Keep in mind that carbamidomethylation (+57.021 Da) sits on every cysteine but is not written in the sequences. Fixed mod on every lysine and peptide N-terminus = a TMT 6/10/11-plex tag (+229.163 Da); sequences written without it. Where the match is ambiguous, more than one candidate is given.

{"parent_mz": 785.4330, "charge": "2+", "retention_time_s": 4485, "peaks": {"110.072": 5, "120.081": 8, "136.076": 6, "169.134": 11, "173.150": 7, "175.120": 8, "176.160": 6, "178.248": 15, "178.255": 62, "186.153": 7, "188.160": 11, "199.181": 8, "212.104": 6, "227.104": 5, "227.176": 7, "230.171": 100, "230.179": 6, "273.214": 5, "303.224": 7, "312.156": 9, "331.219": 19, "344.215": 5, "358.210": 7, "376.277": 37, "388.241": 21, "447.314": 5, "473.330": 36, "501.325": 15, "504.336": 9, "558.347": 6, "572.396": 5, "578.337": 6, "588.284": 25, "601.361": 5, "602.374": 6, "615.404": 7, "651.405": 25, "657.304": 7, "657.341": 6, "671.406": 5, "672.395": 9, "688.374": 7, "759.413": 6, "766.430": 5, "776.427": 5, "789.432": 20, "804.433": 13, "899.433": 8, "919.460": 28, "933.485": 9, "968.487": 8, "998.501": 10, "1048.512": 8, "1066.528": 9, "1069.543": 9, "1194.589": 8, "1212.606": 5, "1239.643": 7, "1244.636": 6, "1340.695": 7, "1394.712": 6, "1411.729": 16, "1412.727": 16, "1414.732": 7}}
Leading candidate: TGITSDDFQK
Estimated probability: 99%
Precursor error: +4.0 ppm | Intensity explained: 49% | Bonds covered: 8 of 9 | Order taken from the database: S5-D6
Fragment annotation:
m/z 120.081: imm(F)
m/z 230.171: whole tag
m/z 303.224: a1
m/z 331.219: b1
m/z 376.277: y1
m/z 388.241: b2
m/z 473.330: a3
m/z 501.325: b3
m/z 504.336: y2
m/z 602.374: b4
m/z 651.405: y3
m/z 766.430: y4
m/z 776.427: p-H2O 2+
m/z 804.433: b6
m/z 919.460: b7
m/z 968.487: y6
m/z 1048.512: b8-H2O
m/z 1066.528: b8
m/z 1069.543: y7
m/z 1194.589: b9
m/z 1239.643: y9

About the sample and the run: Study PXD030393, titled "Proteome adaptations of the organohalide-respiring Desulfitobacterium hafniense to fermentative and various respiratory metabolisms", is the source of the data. Organism of origin: Desulfitobacterium hafniense DCB-2. Sample details: strain: DCB-2; material: cells; extract: OFF-Gel peptide fraction; fraction: 01. Proteins were digested with trypsin. Instrument: Orbitrap Fusion Lumos (fragmentation by HCD).